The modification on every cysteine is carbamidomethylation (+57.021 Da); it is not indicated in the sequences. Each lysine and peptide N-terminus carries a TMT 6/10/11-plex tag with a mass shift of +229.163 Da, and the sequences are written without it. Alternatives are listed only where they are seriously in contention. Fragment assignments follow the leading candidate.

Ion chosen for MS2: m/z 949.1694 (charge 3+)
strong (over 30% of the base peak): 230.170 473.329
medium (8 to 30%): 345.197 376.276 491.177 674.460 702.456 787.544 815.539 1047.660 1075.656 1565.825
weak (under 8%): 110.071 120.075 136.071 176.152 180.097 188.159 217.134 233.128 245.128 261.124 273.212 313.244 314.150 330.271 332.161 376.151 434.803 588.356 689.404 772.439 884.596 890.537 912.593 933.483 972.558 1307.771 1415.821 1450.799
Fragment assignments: y1 = 376.276, y2 = 473.329, y3 = 588.356, y4 = 689.404, b1 = 345.197, b2 = 702.456, b3 = 815.539, b4 = 912.593, b5 = 1075.656, b8 = 1450.799, b9 = 1565.825, y5-CH4SO = 772.439, y7-CH4SO = 972.558, a2 = 674.460, a3 = 787.544, a4 = 884.596, a5 = 1047.660, PF-CO internal = 217.134, PY-CO internal = 233.128, PF internal = 245.128, PY internal = 261.124, PFS-H2O internal = 314.150, PFS internal = 332.161, PYD internal = 376.151, PYDD internal = 491.177, cleaved tag = 230.170
Proposed peptide: DKLPYPYDDPFSLM(ox)TDPK (confidence 0.99)
Calculated mass: 2844.4864 Da
Share of listed intensity explained: 90%
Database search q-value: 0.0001
Observed mass: 2844.486 Da

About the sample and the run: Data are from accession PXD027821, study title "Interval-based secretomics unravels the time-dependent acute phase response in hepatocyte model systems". Organism: Homo sapiens. Sample conditions: material: secretome (cell culture supernatant). Digest: trypsin. Tandem mass spectra were obtained on Q Exactive.